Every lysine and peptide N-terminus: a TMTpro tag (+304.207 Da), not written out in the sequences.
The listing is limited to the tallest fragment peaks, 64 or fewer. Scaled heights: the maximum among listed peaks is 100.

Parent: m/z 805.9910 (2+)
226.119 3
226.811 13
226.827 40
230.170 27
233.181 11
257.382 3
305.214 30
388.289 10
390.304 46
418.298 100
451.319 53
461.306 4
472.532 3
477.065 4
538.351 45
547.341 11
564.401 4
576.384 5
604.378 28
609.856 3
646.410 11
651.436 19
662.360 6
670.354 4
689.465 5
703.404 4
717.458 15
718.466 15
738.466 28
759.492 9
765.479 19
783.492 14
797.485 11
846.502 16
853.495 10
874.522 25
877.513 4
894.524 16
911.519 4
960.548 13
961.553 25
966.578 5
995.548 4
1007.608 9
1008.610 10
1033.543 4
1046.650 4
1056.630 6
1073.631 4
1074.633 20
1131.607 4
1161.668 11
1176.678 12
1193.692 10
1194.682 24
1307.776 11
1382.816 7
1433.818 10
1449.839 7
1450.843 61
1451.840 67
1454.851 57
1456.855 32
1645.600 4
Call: IWIENLSK
P(correct): 99%
Next best: n/a
PTMs: only the fixed ones; Elemental formula: C63[13C]14H125N13[15N]4O19; Calculated mass: 1609.9689 Da; Precursor mass error: -0.9 ppm; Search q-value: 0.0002
Fragment annotation: {"tag ion": 305.214, "a(1)": 390.304, "b(1)": 418.298, "y(1)": 451.319, "y(2)": 538.351, "a(2)": 576.384, "b(2)": 604.378, "y(3)": 651.436, "a(3)": 689.465, "b(3)": 717.458, "y(4)": 765.479, "p-NH3^2": 797.485, "b(4)": 846.502, "y(5)": 894.524, "b(5)": 960.548, "y(6)": 1007.608, "y(6)+i": 1008.610, "b(6)": 1073.631, "y(7)": 1193.692}

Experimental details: The peptides result from digestion with trypsin. Tandem mass spectra were obtained on Orbitrap Fusion Lumos.